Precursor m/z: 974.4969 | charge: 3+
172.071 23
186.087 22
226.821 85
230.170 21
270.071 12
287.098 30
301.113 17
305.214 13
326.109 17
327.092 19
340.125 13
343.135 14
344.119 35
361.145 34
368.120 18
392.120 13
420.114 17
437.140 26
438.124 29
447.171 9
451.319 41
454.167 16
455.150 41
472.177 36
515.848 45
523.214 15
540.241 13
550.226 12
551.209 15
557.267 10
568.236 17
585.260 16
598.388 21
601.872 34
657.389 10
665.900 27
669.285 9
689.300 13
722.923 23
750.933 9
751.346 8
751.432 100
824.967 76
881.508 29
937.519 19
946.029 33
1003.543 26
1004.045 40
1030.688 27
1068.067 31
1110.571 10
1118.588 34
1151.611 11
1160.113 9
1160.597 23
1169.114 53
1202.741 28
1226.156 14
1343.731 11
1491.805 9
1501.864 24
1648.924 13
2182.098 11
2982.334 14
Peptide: NGDGQITTEDELFGNQGDK[TMTpro]FK[TMTpro], probability 99%
Formula: C114[13C]14H199N29[15N]4O44 | Monoisotopic mass: 2920.4700 Da | Precursor error: -0.4 ppm | Intensity explained: 72% | Bond coverage: 18 of 20 | Protein's organism: Bdellovibrio bacteriovorus | Observed mass: 2920.469 Da
Peak identities:
y8++ 751.432
y9++ 824.967
y15++ 1169.114
y3++ 515.848
b5-NH3+ 455.150
y1+ 451.319
y12++ iso1 1004.045
b5+ 472.177
b4+ 344.119
y14++ 1118.588
y5++ 601.872
y11++ 946.029
y13++ 1068.067
b3+ 287.098
y10++ 881.508
y5+ 1202.741
y6++ 665.900
y3+ 1030.688
y12++ 1003.543
y8+ 1501.864
b2+ 172.071
y15-NH3++ 1160.597
y7++ 722.923
internal GQ 186.087
y2+ 598.388
b4-NH3+ 327.092
y11-NH3++ 937.519
internal DGQ 301.113
b4-H2O+ 326.109
b6-NH3+ 568.236
b5-H2O+ 454.167
b6+ 585.260
y9+ 1648.924
whole tag 305.214
b3-NH3+ 270.071
a6+ 557.267
y6-NH3++ 657.389
y15-H2O++ 1160.113
b7-NH3+ 669.285
internal TTED 447.171

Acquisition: Peptides were produced with trypsin as the protease. Spectra from Orbitrap Fusion Lumos.